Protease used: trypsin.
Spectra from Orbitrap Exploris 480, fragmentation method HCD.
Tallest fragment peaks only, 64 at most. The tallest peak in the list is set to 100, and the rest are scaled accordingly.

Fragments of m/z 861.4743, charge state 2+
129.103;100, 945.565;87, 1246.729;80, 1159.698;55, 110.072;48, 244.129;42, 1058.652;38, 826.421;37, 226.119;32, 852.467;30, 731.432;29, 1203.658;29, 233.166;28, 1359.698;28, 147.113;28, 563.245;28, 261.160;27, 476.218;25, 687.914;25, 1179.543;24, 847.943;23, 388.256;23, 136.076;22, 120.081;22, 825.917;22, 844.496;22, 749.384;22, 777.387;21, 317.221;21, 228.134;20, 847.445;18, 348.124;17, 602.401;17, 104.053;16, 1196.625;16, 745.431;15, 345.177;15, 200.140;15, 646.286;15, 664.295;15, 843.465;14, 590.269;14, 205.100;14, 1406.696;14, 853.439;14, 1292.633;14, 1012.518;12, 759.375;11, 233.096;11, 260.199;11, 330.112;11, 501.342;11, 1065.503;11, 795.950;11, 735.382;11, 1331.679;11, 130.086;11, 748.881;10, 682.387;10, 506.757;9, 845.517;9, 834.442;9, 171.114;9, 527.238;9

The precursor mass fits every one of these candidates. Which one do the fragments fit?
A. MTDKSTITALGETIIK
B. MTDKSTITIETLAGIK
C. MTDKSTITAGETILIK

B; MTDKSTITIETLAGIK. Count the b and y ions that match: 15 for A, 19 for B and 15 for C.

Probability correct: 0.99
Peak assignments: 147.113: y1, 260.199: y2, 317.221: y3, 388.256: y4, 501.342: y5, 731.432: y7, 945.565: y9, 1058.652: y10, 1159.698: y11, 1246.729: y12, 687.914: y13^2+, 745.431: y14^2+, 795.950: y15^2+, 233.096: b2, 348.124: b3, 476.218: b4, 563.245: b5, 664.295: b6, 777.387: b7, 129.103: y1-H2O, 130.086: y1-NH3, 330.112: b3-H2O, 646.286: b6-H2O, 759.375: b7-H2O, 205.100: a2, 749.384: a7, 852.467: precursor-H2O^2+, 171.114: int(GI), 244.129: int(DK), 345.177: int(TDK), 104.053: imm. M